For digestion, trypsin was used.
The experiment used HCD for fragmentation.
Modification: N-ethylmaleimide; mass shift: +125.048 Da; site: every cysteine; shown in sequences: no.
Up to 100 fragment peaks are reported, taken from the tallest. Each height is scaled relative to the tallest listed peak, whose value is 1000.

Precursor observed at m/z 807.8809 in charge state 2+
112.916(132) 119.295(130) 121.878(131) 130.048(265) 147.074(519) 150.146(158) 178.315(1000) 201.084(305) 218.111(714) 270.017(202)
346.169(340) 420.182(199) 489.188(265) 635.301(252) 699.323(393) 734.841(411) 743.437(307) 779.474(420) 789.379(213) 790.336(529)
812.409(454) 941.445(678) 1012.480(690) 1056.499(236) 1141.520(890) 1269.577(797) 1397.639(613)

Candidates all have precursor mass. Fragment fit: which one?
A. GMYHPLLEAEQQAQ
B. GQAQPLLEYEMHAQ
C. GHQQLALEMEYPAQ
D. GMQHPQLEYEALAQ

Select A (GMYHPLLEAEQQAQ). For the b and y ions, the match counts are 13 for A, 5 for B, 5 for C and 5 for D.

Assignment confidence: very high
Explained peaks:
- 1141.520: b10
- 1269.577: b11
- 218.111: y2
- 1012.480: b9
- 941.445: b8
- 1397.639: b12
- 147.074: y1
- 812.409: b7
- 734.841: b13(2+)
- 699.323: b6
- 346.169: y3
- 201.084: y2-17
- 489.188: b4
- 130.048: y1-17
- 635.301: b11(2+)